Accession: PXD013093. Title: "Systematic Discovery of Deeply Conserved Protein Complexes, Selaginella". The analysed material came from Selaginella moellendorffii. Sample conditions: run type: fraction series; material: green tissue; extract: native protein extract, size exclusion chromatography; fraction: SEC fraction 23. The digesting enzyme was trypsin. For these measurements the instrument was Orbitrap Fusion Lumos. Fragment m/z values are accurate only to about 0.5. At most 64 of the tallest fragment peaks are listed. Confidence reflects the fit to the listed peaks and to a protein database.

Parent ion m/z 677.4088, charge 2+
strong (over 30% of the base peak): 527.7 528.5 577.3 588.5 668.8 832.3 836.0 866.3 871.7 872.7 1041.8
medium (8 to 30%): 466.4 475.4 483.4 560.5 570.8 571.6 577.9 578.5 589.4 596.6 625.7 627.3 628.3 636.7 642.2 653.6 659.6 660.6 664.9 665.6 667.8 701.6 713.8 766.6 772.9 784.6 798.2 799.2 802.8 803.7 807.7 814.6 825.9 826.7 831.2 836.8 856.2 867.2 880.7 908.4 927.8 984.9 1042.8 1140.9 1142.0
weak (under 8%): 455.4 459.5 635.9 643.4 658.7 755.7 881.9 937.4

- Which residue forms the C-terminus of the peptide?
  The residue is lysine (K).

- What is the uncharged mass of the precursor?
  With 1.00728 as the proton mass, (m/z − 1.00728) × 2 = 1352.803 Da.

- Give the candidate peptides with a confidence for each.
  VNVGIGLLEAGLAK
Confidence in the match: 99%

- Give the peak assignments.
  455.4: a5
459.5: y5
466.4: b5-NH3
483.4: b5
588.5: y6
589.4: y6 M+1
628.3: y13++
653.6: b7
668.8: parent-H2O++
701.6: y7
766.6: b8
814.6: y8
871.7: y9
872.7: y9 M+1
984.9: y10
1041.8: y11
1042.8: y11 M+1
1140.9: y12
1142.0: y12 M+1

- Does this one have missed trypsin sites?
  No missed sites.

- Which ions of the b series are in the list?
  b5, b7 and b8.

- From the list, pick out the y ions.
  y5, y6, y7, y8, y9, y10, y11, y12 and y13.